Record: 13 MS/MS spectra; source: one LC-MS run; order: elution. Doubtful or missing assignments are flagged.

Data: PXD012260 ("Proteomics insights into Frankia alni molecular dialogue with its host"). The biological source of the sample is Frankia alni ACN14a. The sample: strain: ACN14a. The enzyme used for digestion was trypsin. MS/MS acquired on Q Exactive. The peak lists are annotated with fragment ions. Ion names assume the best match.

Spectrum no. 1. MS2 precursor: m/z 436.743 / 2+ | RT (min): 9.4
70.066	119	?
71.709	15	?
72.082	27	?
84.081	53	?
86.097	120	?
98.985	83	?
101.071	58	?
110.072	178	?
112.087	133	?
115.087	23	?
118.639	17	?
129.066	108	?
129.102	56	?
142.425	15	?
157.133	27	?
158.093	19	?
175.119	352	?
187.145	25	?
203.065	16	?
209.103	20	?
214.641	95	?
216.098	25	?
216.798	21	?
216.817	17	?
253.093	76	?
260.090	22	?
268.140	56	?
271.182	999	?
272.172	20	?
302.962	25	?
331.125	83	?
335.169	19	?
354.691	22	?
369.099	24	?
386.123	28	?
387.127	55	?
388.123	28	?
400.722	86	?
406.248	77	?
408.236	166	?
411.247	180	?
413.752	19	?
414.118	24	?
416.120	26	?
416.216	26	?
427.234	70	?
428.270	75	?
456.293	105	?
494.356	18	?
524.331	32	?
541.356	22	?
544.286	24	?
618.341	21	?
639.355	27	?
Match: no reliable match

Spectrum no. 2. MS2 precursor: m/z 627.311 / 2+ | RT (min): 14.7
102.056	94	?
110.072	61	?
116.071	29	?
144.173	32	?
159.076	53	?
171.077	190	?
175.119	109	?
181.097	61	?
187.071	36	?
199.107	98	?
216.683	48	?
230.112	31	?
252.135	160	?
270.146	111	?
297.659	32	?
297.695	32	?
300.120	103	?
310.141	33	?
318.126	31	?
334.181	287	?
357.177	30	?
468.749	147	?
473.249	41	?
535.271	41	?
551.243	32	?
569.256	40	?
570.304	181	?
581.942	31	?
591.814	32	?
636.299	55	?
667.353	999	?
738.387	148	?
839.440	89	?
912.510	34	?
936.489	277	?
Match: not identified

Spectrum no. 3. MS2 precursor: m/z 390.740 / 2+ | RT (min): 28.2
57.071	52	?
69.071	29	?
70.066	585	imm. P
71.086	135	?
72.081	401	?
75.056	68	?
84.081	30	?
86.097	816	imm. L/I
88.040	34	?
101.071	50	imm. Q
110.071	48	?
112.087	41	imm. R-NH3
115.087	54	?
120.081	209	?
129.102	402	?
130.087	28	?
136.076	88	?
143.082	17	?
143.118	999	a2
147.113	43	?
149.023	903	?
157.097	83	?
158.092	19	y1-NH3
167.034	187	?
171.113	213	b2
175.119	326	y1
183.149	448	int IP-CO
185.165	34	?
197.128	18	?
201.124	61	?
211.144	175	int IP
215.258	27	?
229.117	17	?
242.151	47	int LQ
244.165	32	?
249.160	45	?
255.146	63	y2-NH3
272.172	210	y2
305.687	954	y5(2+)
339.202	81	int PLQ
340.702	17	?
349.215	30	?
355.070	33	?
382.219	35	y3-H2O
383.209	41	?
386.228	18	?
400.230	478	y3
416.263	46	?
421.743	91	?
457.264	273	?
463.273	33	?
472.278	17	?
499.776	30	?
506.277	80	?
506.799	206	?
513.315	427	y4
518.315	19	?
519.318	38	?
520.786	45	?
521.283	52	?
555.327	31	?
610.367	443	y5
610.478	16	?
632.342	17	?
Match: GIPLQPR
P(correct): 90%
Other candidates: -
Calculated monoisotopic mass: 779.4654 Da

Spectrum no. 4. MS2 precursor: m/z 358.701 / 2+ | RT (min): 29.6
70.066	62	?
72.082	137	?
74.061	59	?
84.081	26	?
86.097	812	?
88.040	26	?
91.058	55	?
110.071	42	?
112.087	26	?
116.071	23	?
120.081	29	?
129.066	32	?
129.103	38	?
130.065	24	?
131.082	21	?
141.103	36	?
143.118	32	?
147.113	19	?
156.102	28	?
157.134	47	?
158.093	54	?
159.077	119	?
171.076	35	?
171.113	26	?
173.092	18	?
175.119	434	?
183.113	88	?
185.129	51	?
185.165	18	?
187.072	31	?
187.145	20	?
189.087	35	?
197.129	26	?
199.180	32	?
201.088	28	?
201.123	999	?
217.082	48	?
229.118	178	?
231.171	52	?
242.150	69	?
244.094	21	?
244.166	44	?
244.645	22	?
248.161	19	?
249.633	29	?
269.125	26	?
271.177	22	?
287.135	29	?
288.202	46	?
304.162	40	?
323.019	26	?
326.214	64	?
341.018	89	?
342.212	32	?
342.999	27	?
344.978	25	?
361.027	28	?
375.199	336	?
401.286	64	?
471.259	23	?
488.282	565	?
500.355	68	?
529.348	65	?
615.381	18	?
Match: none found

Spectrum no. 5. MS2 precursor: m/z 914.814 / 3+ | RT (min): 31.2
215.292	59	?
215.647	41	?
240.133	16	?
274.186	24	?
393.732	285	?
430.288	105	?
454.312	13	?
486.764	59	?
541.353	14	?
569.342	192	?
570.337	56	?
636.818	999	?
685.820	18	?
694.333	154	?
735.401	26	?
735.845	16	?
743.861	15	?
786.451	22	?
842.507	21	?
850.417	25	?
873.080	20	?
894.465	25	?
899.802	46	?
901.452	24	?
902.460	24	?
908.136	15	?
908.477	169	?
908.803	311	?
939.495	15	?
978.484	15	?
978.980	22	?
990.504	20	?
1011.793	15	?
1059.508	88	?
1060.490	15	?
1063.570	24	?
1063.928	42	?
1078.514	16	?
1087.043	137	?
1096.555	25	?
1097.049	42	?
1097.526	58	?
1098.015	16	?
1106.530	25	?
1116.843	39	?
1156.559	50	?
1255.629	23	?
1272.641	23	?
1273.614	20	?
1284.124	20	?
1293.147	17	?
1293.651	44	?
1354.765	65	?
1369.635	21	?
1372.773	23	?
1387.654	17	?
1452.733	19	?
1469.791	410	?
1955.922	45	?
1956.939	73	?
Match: no peptide assigned

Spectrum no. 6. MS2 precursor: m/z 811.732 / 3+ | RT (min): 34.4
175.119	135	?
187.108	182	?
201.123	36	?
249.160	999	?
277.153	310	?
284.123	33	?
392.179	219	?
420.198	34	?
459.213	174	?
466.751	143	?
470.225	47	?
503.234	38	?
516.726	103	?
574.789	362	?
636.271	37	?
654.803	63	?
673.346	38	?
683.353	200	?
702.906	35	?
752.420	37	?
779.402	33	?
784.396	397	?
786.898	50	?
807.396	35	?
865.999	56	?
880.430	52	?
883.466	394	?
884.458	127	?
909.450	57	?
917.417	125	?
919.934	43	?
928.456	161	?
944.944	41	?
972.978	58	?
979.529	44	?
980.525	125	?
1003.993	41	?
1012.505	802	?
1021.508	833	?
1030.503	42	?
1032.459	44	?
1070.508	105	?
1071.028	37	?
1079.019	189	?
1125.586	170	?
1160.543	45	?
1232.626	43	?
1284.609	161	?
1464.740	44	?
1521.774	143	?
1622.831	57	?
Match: none found

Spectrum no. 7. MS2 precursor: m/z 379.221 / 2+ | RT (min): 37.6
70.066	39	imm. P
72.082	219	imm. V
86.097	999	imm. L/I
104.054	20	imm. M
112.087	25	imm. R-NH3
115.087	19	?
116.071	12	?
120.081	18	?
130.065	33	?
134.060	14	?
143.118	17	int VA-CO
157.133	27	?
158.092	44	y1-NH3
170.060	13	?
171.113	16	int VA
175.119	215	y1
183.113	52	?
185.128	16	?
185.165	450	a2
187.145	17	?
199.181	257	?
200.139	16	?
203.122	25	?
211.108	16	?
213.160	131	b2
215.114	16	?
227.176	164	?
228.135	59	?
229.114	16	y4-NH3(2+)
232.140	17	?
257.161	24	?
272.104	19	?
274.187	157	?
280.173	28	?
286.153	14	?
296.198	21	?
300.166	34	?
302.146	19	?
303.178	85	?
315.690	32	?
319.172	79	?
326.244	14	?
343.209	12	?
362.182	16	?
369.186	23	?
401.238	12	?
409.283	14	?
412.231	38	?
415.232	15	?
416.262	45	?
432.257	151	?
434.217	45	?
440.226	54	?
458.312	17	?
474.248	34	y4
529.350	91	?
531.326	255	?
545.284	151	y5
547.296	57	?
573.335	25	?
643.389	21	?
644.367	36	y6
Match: LVAPAMR
P(correct): 30%
Other candidates: -
Further peaks fit a co-eluting peptide: LLVLGSR (2+, m/z 379.25): 227.18 = b2; 319.17 = y3; 326.24 = b3; 432.26 = y4; 531.33 = y5

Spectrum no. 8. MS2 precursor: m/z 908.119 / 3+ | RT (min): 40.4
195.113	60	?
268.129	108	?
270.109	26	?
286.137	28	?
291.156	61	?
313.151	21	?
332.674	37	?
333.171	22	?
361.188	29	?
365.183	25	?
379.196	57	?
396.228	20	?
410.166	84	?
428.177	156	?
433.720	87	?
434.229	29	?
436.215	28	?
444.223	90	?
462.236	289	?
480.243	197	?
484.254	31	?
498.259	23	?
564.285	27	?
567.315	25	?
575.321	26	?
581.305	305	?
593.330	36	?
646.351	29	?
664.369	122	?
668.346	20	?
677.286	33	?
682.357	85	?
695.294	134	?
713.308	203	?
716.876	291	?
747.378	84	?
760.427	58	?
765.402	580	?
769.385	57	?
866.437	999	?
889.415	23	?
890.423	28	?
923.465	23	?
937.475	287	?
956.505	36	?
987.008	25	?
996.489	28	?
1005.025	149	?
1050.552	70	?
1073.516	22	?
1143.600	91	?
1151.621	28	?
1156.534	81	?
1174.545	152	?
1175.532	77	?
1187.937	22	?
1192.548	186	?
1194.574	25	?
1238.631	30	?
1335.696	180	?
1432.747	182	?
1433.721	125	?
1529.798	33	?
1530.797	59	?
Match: unknown

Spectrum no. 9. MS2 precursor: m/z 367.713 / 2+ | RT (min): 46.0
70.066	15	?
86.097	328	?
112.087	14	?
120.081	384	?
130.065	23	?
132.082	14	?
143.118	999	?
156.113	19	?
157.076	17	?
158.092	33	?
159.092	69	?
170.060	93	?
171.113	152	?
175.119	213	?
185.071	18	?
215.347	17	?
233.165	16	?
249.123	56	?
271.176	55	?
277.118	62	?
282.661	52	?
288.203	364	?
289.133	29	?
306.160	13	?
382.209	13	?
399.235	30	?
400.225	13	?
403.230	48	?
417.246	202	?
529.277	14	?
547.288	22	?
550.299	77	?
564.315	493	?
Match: not identified

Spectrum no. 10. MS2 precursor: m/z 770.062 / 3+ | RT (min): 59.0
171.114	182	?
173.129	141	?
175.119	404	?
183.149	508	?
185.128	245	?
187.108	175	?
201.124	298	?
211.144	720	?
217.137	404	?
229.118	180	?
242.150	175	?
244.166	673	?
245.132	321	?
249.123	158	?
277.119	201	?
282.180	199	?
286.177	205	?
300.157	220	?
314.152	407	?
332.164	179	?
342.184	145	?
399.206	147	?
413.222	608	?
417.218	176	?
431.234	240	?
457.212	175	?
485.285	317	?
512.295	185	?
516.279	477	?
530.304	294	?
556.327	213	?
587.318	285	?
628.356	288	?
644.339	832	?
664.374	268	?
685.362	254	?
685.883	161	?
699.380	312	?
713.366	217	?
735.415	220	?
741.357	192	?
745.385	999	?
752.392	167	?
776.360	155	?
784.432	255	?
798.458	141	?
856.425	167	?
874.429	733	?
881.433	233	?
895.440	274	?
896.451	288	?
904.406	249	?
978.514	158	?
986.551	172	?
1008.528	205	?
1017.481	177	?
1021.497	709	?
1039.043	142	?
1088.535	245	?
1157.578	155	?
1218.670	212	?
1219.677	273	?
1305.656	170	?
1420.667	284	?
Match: unassigned

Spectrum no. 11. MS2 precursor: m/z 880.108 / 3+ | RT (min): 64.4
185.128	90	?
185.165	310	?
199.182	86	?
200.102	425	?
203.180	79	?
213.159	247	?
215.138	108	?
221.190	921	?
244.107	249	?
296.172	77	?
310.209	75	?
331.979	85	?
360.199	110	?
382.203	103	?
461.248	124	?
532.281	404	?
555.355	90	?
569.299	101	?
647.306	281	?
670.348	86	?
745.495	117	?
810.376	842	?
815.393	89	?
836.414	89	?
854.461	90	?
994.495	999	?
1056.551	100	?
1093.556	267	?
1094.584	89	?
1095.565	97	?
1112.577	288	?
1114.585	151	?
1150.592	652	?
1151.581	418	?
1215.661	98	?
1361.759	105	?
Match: unknown
Part of the spectrum fits: AQLNAATTTVQGSGWGVLAYDATGQR (3+, m/z 879.44): 200.10 = b2; 360.20 = y3; 461.25 = y4; 532.28 = y5; 647.31 = y6; 670.35 = b7; 810.38 = y7; 994.50 = y9; 1150.59 = y11

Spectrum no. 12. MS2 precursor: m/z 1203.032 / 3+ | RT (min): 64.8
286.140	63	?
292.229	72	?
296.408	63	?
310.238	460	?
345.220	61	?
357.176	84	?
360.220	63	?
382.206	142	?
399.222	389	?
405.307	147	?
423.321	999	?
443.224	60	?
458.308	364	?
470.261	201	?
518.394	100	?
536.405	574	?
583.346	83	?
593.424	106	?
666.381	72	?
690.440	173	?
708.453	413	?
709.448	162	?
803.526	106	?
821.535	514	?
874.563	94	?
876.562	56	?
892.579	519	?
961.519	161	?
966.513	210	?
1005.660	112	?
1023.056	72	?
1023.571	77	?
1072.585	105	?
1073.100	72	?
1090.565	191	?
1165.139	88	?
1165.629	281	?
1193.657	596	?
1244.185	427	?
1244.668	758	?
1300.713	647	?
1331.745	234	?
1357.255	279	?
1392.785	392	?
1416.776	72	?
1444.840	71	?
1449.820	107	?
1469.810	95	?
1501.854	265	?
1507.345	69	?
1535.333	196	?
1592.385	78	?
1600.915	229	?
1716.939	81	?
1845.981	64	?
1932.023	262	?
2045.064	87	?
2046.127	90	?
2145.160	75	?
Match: unknown

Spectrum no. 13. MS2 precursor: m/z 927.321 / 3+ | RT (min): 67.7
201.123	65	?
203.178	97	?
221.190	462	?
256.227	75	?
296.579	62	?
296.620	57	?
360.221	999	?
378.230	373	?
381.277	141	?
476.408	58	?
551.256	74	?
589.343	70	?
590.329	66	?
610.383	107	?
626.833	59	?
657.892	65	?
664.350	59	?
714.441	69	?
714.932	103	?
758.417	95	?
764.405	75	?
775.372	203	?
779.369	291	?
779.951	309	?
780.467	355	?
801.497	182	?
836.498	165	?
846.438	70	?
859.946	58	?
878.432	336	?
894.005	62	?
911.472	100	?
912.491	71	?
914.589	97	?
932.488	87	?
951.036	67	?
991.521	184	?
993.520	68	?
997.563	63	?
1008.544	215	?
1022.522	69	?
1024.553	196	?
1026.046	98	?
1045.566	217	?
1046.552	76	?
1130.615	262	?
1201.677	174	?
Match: unidentified